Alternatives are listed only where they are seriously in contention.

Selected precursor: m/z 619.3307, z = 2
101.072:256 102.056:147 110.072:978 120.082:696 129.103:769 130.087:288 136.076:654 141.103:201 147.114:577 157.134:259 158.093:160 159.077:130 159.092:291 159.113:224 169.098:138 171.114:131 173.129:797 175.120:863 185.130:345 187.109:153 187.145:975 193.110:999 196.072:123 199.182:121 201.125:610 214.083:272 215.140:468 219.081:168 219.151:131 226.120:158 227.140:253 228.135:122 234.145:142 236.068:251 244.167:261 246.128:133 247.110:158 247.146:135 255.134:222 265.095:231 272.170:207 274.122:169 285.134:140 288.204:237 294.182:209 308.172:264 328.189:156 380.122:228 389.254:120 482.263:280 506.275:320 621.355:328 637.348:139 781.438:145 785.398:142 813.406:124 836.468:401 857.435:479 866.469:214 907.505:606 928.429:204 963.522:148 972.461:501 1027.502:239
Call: GSSVASNFVTLR (90%)
Chemical formula: C53H88N16O18
Theoretical neutral mass: 1236.6463 Da
Bonds covered: 5 of 11
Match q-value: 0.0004
Protein: Glycerophosphocholine phosphodiesterase GDE1 (GDE1, A0A1D8PNZ7)
Species: Candida albicans
Observed mass: 1236.647 Da
Order not shown by the fragments: G1-V4, S6-V9
Fragment annotation:
* 175.120 = y1
* 120.082 = immonium F
* 907.505 = y8
* 836.468 = y7
* 214.083 = b3-H2O
* 288.204 = y2
* 158.093 = y1-NH3
* 389.254 = y3

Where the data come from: Species of origin: Candida albicans. The protease used was trypsin. The peptide ions were fragmented by HCD; the mass spectrometer was LTQ Orbitrap Elite.